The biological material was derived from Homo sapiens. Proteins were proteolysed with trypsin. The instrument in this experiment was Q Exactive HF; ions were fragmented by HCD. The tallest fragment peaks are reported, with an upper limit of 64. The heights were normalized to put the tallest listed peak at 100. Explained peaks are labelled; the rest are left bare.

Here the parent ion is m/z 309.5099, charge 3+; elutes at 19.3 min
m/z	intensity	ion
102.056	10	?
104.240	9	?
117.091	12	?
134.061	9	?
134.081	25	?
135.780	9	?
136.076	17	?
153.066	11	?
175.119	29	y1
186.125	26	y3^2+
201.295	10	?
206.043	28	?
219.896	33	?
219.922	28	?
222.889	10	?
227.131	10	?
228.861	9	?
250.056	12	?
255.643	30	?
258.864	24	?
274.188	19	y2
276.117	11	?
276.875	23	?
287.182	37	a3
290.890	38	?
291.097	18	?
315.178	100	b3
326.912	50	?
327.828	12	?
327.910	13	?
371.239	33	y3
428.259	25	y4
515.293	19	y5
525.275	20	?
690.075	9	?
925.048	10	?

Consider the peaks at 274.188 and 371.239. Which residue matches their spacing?
The residue matching the gap of 97.051 is proline (P), residue mass 97.053.

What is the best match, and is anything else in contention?
RSAPSGPVR
Confidence: confident
Close rivals: -

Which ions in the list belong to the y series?
y1, y2, y3, y4 and y5.

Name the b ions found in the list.
b3.